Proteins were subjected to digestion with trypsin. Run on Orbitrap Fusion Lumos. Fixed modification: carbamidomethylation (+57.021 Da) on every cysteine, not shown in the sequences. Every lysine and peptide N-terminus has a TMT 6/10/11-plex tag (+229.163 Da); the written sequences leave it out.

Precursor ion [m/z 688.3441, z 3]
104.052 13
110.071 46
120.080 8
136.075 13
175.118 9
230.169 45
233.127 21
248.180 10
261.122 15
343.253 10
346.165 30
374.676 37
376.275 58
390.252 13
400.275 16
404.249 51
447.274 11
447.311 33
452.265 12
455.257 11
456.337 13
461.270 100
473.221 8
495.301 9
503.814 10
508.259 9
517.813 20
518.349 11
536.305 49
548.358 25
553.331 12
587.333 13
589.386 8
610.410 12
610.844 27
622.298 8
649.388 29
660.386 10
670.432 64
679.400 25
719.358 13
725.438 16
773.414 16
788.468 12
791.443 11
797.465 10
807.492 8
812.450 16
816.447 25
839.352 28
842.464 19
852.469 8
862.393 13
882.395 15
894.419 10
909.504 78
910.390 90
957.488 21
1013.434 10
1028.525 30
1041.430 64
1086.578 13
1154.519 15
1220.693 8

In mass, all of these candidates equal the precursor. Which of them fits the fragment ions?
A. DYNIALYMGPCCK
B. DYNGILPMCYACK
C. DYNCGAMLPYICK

The peptide is DYNCGAMLPYICK (C). Totals of matched b and y ions: 4 for A, 4 for B and 12 for C.

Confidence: 0.99
Peak identities:
* 104.052 = immonium M
* 136.075 = immonium Y
* 230.169 = whole tag
* 376.275 = y(1)
* 455.257 = y(5)²⁺
* 508.259 = b(2)
* 536.305 = y(2)
* 622.298 = b(3)
* 649.388 = y(3)
* 812.450 = y(4)
* 839.352 = b(5)
* 882.395 = a(6)
* 909.504 = y(5)
* 910.390 = b(6)
* 1013.434 = a(7)
* 1041.430 = b(7)
* 1154.519 = b(8)